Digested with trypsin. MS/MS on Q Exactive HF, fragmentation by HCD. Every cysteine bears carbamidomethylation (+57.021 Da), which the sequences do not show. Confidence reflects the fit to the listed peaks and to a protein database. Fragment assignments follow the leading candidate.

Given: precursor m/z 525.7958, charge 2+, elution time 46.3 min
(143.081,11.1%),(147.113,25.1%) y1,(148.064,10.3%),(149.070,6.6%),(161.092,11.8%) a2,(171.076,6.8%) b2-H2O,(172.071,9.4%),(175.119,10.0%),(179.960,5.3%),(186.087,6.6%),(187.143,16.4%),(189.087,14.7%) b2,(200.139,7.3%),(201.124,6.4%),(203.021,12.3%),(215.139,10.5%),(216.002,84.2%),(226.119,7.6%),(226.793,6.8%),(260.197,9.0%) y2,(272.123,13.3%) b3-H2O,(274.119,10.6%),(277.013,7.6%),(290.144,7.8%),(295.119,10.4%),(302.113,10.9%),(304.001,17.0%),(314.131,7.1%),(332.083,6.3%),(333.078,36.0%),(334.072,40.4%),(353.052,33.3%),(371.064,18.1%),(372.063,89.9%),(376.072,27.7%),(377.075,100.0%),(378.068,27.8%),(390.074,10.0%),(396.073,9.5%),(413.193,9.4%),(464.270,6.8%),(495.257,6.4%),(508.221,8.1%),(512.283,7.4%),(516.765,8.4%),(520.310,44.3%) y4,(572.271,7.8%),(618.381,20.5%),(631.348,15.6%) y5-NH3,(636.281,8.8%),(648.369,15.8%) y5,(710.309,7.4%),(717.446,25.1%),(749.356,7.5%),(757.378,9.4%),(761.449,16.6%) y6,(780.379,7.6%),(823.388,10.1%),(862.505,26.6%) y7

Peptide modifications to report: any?
No, there is none to report.

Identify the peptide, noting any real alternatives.
STTLQPYIK
Conf.: 99%

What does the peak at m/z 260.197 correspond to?
At m/z 260.197: y2, corresponding to the last 2 residues (IK), charge 1+.